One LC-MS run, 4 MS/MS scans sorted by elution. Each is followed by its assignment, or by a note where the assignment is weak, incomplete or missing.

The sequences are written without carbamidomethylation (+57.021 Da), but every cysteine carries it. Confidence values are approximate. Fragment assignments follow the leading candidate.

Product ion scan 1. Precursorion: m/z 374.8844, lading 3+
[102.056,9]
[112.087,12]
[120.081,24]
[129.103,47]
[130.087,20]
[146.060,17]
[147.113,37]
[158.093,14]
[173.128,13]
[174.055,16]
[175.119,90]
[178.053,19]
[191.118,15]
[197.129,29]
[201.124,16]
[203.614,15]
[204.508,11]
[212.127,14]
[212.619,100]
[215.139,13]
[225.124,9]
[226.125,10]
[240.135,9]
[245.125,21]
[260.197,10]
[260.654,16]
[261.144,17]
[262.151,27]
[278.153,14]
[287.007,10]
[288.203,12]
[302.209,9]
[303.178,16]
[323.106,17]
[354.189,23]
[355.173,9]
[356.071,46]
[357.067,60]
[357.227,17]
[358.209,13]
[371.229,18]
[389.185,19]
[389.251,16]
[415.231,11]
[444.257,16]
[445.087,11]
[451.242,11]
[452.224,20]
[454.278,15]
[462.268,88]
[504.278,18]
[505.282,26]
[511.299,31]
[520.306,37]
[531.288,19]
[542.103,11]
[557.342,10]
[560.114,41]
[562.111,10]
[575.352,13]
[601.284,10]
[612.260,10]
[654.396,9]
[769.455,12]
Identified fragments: no assignments
Top candidate: unknown

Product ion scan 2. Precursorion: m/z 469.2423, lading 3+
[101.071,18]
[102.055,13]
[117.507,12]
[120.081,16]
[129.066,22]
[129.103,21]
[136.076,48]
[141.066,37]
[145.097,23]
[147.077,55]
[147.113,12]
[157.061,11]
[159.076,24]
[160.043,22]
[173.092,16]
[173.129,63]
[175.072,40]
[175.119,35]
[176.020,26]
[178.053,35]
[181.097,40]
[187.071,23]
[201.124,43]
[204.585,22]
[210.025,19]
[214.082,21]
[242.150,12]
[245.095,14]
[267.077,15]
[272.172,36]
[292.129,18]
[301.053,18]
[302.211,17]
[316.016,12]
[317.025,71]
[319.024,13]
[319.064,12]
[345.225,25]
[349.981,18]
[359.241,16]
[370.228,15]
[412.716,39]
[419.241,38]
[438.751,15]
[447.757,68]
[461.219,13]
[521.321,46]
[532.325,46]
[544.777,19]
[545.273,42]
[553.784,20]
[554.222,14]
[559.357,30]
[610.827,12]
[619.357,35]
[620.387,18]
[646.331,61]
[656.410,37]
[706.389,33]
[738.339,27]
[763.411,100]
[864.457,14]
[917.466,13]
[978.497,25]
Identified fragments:
147.113  y1 +K
521.321  y4 +AFR
620.387  y5 +V
864.457  y7 +DE
978.497  y8 +N
553.784  y9²⁺ +Q
187.071  b2 +AD
129.103  y1-H2O
544.777  y9-H2O²⁺
545.273  y9-NH3²⁺
159.076  a2
101.071  immonium Q
102.055  immonium E
120.081  immonium F
Top candidate: ADLQNDEVAFRK
Match confidence: 90%
Mods: none; Molecular formula: C60H96N18O21; Calculated mass: 1404.6997 Da; Explained intensity: 17%; Source protein: Small ribosomal subunit protein eS1 (RPS3A, P61247); Position in protein: 72-83; Cleavage: one end was not made by the enzyme; Residues the ladder does not order: A1-D2, D6-E7, A9-R11

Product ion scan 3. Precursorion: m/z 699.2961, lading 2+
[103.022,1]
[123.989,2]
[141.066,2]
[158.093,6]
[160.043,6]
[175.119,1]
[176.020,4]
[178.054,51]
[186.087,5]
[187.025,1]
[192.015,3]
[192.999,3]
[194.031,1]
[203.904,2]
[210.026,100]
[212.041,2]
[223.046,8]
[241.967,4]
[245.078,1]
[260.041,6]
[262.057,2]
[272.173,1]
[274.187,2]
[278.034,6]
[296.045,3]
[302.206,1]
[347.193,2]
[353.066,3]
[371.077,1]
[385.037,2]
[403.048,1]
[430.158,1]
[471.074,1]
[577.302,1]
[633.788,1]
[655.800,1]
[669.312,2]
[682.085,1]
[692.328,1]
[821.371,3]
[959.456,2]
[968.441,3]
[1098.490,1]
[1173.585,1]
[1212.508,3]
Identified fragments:
347.193  y3 +AEK
577.302  y5 +MV
692.328  y6 +D
821.371  y7 +E
968.441  y8 +F
1212.508  y10 +DE
186.087  b2 +NA
430.158  b4 +DE
158.093  a2
Top candidate: NADEFEDMVAEK
Match confidence: 85%
Alternative assignments: another sequence or form (15%)
Mods: none; Molecular formula: C58H88N14O24S; Calculated mass: 1396.5817 Da; Explained intensity: 10%; Source protein: Large ribosomal subunit protein uL16 (RPL10, P27635); Position in protein: 177-188; Cleavage: one end was not made by the enzyme; Residues the ladder does not order: N1-A2, D3-E4, M8-V9, A10-K12

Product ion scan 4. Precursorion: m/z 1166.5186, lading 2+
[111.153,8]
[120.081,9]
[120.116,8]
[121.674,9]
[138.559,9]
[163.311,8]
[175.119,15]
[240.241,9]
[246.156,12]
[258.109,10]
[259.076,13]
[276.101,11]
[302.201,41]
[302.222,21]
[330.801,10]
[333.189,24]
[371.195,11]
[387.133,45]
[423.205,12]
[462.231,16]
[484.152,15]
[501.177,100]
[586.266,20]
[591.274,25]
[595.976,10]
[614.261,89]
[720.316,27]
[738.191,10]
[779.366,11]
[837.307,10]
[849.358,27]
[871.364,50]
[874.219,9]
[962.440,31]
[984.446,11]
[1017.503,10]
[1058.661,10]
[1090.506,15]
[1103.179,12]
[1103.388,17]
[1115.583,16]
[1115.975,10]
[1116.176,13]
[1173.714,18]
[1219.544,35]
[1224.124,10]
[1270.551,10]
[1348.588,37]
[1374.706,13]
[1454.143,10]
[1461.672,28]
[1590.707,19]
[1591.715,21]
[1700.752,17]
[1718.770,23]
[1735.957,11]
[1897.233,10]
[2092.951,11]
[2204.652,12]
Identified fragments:
175.119  y1 +R
246.156  y2 +A
333.189  y3 +S
462.231  y4 +E
591.274  y5 +E
720.316  y6 +E
849.358  y7 +E
962.440  y8 +L
1090.506  y9 +Q
1219.544  y10 +E
1348.588  y11 +E
1461.672  y12 +L
1590.707  y13 +E
1718.770  y14 +Q
276.101  b2 +M[+15.9949]Q
387.133  b3 +Q[-17.0265]
501.177  b4 +N
614.261  b5 +I
871.364  b7 +QE
984.446  b8 +L
1700.752  y14-H2O
259.076  b2-NH3
484.152  b4-NH3
586.266  a5
258.109  int(QE)
371.195  int(IQE)
1591.715  y13 iso1
Top candidate: M[+15.9949]QQ[-17.0265]NIQELEEQLEEEESAR
Match confidence: 55%
Alternative assignments: M[+15.9949]Q[-17.0265]QNIQELEEQLEEEESAR (15%); another sequence or form (30%)

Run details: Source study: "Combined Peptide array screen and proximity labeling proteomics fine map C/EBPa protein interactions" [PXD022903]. The sample under study is from Homo sapiens. Experimental condition: strain: NB4; material: cells; extract: neutravidin pulldown of biotinylated proteins; method: BioID, label-free DDA, Q Exactive HF-X. The digestion used trypsin. Ions fragmented via HCD.